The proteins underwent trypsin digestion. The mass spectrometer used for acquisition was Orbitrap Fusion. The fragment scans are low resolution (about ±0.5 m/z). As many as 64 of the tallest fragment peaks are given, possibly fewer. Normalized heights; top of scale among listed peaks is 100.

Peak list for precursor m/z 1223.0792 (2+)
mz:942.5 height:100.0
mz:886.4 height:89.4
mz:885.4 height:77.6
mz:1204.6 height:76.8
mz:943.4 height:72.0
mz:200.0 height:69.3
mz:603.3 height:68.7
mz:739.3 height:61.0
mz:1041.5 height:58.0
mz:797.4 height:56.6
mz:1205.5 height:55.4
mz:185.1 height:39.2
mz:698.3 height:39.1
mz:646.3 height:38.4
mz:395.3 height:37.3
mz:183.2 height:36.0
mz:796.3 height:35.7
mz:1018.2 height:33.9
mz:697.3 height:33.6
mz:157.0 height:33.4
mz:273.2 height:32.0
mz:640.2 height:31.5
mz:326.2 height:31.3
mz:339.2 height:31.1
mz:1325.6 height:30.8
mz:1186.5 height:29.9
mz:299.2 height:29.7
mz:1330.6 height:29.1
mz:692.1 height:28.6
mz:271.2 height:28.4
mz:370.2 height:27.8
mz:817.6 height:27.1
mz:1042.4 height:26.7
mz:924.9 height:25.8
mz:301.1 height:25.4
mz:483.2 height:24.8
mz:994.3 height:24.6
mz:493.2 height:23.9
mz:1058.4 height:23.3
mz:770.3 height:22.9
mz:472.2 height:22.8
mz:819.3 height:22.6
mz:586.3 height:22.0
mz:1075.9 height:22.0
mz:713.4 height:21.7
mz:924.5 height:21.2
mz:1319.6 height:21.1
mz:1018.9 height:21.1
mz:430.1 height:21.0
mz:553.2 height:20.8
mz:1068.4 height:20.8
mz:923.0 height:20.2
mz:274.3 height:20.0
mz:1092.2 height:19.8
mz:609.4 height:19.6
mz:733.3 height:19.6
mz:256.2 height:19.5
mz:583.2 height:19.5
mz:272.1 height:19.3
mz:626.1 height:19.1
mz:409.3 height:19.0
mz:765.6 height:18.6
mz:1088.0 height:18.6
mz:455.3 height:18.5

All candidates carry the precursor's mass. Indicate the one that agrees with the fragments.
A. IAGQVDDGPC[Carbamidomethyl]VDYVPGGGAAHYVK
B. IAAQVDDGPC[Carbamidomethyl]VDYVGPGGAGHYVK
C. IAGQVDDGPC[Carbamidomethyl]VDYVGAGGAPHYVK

Answer: B
b and y ions matched: 6 for A, 14 for B and 6 for C.

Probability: 99%
Annotation:
157.0,a_2
185.1,b_2
256.2,b_3
409.3,y_3
455.3,a_5
483.2,b_5
586.3,y_5-NH3
603.3,y_5
713.4,b_7
770.3,b_8
885.4,y_9
924.5,y_10-H2O or y_18(2+)
942.5,y_10
943.4,y_10 isotope
1018.9,b_21(2+)
1041.5,y_11
1042.4,y_11 isotope
1186.5,y_12-H2O
1204.6,y_12
1205.5,y_12 isotope
1319.6,y_13